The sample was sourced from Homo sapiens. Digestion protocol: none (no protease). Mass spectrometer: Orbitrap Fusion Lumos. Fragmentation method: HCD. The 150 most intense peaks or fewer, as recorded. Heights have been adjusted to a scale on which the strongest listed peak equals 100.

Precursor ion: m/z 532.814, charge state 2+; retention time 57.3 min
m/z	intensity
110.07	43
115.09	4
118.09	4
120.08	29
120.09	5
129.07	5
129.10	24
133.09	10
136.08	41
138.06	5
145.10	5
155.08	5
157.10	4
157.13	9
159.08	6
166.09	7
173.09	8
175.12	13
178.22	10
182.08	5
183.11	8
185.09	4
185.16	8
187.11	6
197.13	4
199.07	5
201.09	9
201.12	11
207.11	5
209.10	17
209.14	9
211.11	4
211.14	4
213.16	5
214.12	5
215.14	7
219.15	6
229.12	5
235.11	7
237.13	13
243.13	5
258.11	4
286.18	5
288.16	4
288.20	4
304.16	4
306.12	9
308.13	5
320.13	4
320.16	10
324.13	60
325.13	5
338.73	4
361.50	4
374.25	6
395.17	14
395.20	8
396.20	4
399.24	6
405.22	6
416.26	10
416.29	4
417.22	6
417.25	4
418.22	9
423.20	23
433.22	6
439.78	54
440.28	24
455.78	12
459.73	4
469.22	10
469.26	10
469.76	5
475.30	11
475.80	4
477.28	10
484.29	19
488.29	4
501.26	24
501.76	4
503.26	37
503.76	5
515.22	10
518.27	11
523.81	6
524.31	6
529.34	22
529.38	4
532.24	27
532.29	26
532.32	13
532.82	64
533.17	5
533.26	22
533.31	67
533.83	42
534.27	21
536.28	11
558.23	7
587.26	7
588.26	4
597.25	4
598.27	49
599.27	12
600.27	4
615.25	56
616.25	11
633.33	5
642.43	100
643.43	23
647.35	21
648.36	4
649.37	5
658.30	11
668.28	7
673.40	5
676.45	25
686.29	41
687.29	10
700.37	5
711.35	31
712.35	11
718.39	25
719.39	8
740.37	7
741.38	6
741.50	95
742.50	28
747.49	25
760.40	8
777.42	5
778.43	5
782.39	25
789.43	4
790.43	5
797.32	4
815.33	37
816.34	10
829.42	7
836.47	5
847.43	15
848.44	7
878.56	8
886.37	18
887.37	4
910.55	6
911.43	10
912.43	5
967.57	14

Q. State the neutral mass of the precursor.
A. First m/z − 1.00728, then × 2: 1063.613 Da.

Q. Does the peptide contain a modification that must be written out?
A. No, there is none to report.

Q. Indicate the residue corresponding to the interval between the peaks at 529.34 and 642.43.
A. For a gap of 113.09, the match is leucine or isoleucine (L/I), with residue mass 113.08.

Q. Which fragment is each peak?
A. y1 = 175.12, y2 = 288.20, y3 = 416.26, y4 = 529.34, y5 = 642.43, y6 = 741.50, y7 = 878.56, y7^2 = 439.78, y8^2 = 475.30, b3 = 324.13, b4 = 423.20, b5 = 536.28, b6 = 649.37, b7 = 777.42, y3-NH3 = 399.24, b3-H2O = 306.12, b7-NH3 = 760.40, a2 = 159.08, a4 = 395.20, parent-H2O^2 = 523.81, parent-NH3^2 = 524.31, parent^2 = 532.82, imm(H) = 110.07, b3 M+1 = 325.13, y7^2 M+1 = 440.28, y8^2 M+1 = 475.80, y5 M+1 = 643.43, y6 M+1 = 742.50

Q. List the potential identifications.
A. DAHVLLQLR - near certain

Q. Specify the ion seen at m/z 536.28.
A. m/z 536.28 is due to b5, that is, the first 5 residues (DAHVL), charge 1+.

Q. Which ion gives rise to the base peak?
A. m/z 642.43 is y5: the last 5 residues (LLQLR), charge 1+.

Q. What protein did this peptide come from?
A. Proline-, glutamic acid- and leucine-rich protein 1 (PELP1, Q8IZL8), residues 304 to 312.

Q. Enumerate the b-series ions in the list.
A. b3, b4, b5, b6 and b7.